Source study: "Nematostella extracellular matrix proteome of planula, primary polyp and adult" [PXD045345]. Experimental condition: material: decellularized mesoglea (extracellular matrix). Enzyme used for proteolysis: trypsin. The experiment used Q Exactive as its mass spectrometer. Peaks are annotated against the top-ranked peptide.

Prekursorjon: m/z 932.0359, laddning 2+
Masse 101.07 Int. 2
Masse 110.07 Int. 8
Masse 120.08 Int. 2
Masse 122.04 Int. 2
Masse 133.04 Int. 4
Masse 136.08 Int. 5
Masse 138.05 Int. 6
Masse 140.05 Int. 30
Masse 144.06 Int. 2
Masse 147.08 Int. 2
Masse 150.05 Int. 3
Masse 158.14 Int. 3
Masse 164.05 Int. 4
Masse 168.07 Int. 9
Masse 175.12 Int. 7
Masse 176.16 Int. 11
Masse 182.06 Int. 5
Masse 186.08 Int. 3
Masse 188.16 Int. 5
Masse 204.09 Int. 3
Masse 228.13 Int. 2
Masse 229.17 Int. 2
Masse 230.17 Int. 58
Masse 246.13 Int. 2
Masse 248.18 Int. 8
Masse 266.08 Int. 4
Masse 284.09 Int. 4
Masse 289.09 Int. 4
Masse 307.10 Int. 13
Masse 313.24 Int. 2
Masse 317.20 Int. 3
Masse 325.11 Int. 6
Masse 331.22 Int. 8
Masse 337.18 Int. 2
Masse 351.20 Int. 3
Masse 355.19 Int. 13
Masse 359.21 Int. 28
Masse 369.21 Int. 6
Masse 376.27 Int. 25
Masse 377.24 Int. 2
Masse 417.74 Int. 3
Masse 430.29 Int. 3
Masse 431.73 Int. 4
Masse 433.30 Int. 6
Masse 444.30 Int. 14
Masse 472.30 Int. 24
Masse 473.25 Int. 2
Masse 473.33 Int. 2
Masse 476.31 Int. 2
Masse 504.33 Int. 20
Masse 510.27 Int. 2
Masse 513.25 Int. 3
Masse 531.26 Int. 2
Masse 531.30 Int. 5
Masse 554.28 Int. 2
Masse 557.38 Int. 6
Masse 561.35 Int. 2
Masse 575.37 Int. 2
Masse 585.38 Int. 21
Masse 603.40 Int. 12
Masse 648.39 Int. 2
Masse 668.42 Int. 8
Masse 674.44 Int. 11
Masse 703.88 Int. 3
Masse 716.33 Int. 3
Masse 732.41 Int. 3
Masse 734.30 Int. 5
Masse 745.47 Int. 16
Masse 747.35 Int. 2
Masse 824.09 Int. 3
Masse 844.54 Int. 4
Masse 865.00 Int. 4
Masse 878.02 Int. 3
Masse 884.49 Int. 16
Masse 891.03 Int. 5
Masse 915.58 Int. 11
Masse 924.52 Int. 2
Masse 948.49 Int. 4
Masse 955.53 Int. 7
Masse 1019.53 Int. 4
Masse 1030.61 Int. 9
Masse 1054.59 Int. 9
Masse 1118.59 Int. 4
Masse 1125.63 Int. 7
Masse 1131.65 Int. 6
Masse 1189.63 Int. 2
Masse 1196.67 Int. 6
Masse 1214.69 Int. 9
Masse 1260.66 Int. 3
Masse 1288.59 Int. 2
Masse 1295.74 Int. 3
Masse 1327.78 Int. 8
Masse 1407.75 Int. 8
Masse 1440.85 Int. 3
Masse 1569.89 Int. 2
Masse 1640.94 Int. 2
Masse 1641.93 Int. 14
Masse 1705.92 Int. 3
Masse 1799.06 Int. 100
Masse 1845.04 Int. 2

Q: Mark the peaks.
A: Q immonium 101.07 | intact tag 230.17 | a1 331.22 | b1 359.21 | y1 376.27 | a2 444.30 | b2 472.30 | y2 504.33 | a3 557.38 | b3 585.38 | y3 603.40 | b4-CH4SO 668.42 | y4 674.44 | b4 732.41 | y5 745.47 | y6 844.54 | b6-CH4SO 884.49 | y7 915.58 | b6 948.49 | b7-CH4SO 955.53 | b7 1019.53 | y8 1030.61 | b8-CH4SO 1054.59 | b8 1118.59 | b9-CH4SO 1125.63 | y9 1131.65 | b9 1189.63 | b10-CH4SO 1196.67 | y10-CH4SO 1214.69 | b10 1260.66 | b11-CH4SO 1295.74 | y11-CH4SO 1327.78

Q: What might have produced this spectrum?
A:
#1 [+229.1629]-EILM[+15.9949]TDAVAAVQK[+229.1629], 0.99